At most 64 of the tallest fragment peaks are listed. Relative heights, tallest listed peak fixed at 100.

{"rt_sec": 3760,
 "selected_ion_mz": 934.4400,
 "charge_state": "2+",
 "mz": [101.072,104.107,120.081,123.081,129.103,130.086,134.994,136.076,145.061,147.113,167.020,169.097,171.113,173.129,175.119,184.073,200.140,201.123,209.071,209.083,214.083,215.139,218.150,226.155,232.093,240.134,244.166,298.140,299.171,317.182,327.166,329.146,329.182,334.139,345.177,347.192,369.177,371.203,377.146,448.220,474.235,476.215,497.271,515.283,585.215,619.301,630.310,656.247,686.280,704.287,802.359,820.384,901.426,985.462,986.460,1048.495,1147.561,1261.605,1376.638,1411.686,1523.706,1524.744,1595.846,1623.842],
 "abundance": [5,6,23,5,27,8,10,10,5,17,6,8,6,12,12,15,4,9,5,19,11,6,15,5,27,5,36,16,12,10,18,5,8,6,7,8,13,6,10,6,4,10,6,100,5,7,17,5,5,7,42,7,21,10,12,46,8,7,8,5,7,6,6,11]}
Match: SGSIFDNVFVGDDPAEAK, 99%
PTMs: none
Molecular formula: C82H122N20O30
Explained intensity: 67%
Annotated peaks:
147.11 y1
218.15 y2
347.19 y3
515.28 y5
630.31 y6
802.36 y8
901.43 y9
1048.50 y10
1147.56 y11
1261.61 y12
1376.64 y13
1523.71 y14
145.06 b2
232.09 b3
345.18 b4
820.38 b8
129.10 y1-H2O
130.09 y1-NH3
200.14 y2-H2O
201.12 y2-NH3
329.18 y3-H2O
497.27 y5-H2O
214.08 b3-H2O
327.17 b4-H2O
474.24 b5-H2O
704.29 b7-NH3
317.18 a4
169.10 int(PA)
298.14 int(PAE)
329.15 int(DNV)
369.18 int(PAEA)
377.15 int(FDN)
476.22 int(FDNV)
120.08 immonium F

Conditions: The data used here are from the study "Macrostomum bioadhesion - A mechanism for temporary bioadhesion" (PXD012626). In terms of species, the sample is from Macrostomum lignano. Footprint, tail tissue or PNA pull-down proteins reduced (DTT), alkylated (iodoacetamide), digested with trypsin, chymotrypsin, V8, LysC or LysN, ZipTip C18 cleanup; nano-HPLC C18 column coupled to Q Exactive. Enzymatic digestion was performed using trypsin. Fragmentation was carried out by HCD, with Q Exactive as the instrument.